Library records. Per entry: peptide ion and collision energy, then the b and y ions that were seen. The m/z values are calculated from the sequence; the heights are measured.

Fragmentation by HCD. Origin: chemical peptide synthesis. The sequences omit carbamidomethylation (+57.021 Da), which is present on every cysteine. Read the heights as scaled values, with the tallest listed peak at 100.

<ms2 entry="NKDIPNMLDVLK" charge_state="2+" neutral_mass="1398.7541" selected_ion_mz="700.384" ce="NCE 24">
<x>147.113 243.145 260.197 358.172 359.265 471.256 474.292 570.790 643.363 929.512 1041.503 1042.597 1140.572 1157.623 1253.656</x>
<I>4 18 5 22 7 51 3 1 9 100 5 18 6 42 5</I>
<label>"y(1)" "b(2)" "y(2)" "b(3)" "y(3)" "b(4)" "y(4)" "b(10)++" "y(11)++" "y(8)" "b(9)" "y(9)" "b(10)" "y(10)" "b(11)"</label>
</ms2>

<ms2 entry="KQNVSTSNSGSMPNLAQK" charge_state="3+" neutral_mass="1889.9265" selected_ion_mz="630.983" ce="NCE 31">
<x>147.113 257.161 275.171 335.698 346.208 371.204 401.218 459.293 470.272 473.733 545.760 557.304 573.336 658.352 670.388 711.338 745.384 801.429 859.427 888.461 945.482 1003.480 1032.514 1090.512 1146.557 1221.553</x>
<I>7 5 6 23 11 2 2 5 12 6 2 6 6 6 100 1 7 11 8 11 14 4 6 8 1 2</I>
<label>"y(1)" "b(2)" "y(2)" "y(6)++" "y(3)" "b(3)" "y(7)++" "y(4)" "b(4)" "b(9)++" "b(11)++" "b(5)" "y(5)" "b(6)" "y(6)" "y(14)++" "b(7)" "y(7)" "b(8)" "y(8)" "y(9)" "b(10)" "y(10)" "b(11)" "y(11)" "b(12)"</label>
</ms2>

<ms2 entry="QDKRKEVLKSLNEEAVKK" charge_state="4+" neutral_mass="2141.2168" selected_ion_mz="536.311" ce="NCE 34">
<x>147.113 223.160 244.093 264.648 275.208 287.682 328.696 352.203 374.276 404.907 409.224 442.602 442.751 445.313 465.766 480.616 499.293 509.282 523.630 563.341 566.644 573.330 574.356 590.323 606.857 623.346 629.872 633.718 656.384 663.399 666.044 672.060 679.406 703.398 720.420 784.941 785.426 817.441 849.463 884.495 884.981 934.515 997.579 998.563 1017.557</x>
<I>100 4 15 3 42 1 9 3 15 5 9 14 12 38 3 7 24 14 16 23 22 5 31 20 15 4 4 18 4 26 7 38 5 24 12 14 14 19 16 4 34 26 8 4 8</I>
<label>"y(1)" "y(4)++" "b(2)" "b(4)++" "y(2)" "y(5)++" "b(5)++" "y(6)++" "y(3)" "b(10)+++" "y(7)++" "b(11)+++" "b(7)++" "y(4)" "y(8)++" "b(12)+++" "b(8)++" "y(9)++" "b(13)+++" "b(9)++" "b(14)+++" "y(10)++" "y(5)" "b(15)+++" "b(10)++" "b(16)+++" "y(11)++" "y(16)+++" "b(5)" "b(11)++" "b(17)+++" "y(17)+++" "y(12)++" "y(6)" "b(12)++" "b(13)++" "b(6)" "y(7)" "b(14)++" "b(7)" "b(15)++" "b(16)++" "b(8)" "b(17)++" "y(9)"</label>
</ms2>

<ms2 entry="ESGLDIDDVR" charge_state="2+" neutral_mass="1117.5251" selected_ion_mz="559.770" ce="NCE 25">
<x>175.119 217.082 274.103 274.187 387.187 389.214 423.222 451.733 495.249 502.214 504.241 615.298 617.325 732.352 845.352 845.436 902.458 989.490</x>
<I>7 9 8 25 4 9 6 2 4 4 54 1 45 100 2 6 23 3</I>
<label>"y(1)" "b(2)" "b(3)" "y(2)" "b(4)" "y(3)" "y(7)++" "y(8)++" "y(9)++" "b(5)" "y(4)" "b(6)" "y(5)" "y(6)" "b(8)" "y(7)" "y(8)" "y(9)"</label>
</ms2>

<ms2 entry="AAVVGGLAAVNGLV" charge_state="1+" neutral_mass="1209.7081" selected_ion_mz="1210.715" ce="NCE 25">
<x>242.150 341.218 398.240 402.235 455.261 501.303 568.345 572.340 639.382 643.377 710.420 756.461 809.488 813.483 870.504 923.531 969.573 980.552 1068.641 1093.636</x>
<I>3 3 6 2 11 2 39 7 62 10 100 2 63 3 11 20 8 30 3 25</I>
<label>"b(3)" "b(4)" "b(5)" "y(4)" "b(6)" "y(5)" "b(7)" "y(6)" "b(8)" "y(7)" "b(9)" "y(8)" "b(10)" "y(9)" "y(10)" "b(11)" "y(11)" "b(12)" "y(12)" "b(13)"</label>
</ms2>

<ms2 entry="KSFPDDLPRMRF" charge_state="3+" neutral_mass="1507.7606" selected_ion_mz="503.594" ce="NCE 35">
<x>166.086 216.134 353.694 363.203 410.237 453.228 467.750 525.263 573.790 575.282 647.324 690.309 690.840 706.382</x>
<I>9 3 4 3 69 2 33 4 73 2 39 5 100 1</I>
<label>"y(1)" "b(2)" "y(5)++" "b(3)" "y(6)++" "y(3)" "y(7)++" "y(8)++" "y(9)++" "b(5)" "y(10)++" "b(6)" "y(11)++" "y(5)"</label>
</ms2>

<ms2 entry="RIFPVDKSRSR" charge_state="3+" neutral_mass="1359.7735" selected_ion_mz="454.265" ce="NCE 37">
<x>175.119 253.146 262.151 270.192 317.193 374.707 417.261 472.767 505.284 546.301 593.838 602.844 613.382 633.379 728.409 748.406 847.474 944.527</x>
<I>68 5 9 12 100 4 57 29 8 19 4 21 7 5 45 4 4 4</I>
<label>"y(1)" "y(4)++" "y(2)" "b(2)" "y(5)++" "y(6)++" "b(3)" "y(8)++" "y(4)" "y(9)++" "b(10)++" "y(10)++" "b(5)" "y(5)" "b(6)" "y(6)" "y(7)" "y(8)"</label>
</ms2>

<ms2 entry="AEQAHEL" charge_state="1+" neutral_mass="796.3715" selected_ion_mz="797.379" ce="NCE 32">
<x>201.087 261.145 329.146 398.203 400.183 469.241 537.242 597.299 666.284 726.342</x>
<I>10 2 47 100 29 28 82 10 78 5</I>
<label>"b(2)" "y(2)" "b(3)" "y(3)" "b(4)" "y(4)" "b(5)" "y(5)" "b(6)" "y(6)"</label>
</ms2>

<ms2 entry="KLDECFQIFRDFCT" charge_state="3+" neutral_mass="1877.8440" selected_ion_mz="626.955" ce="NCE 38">
<x>120.066 242.186 280.096 357.213 486.256 646.286 698.293 726.851 793.355 845.361 921.413 958.445 1086.504</x>
<I>100 33 26 28 26 77 41 36 28 74 28 49 21</I>
<label>"y(1)" "b(2)" "y(2)" "b(3)" "b(4)" "b(5)" "y(5)" "b(11)++" "b(6)" "y(6)" "b(7)" "y(7)" "y(8)"</label>
</ms2>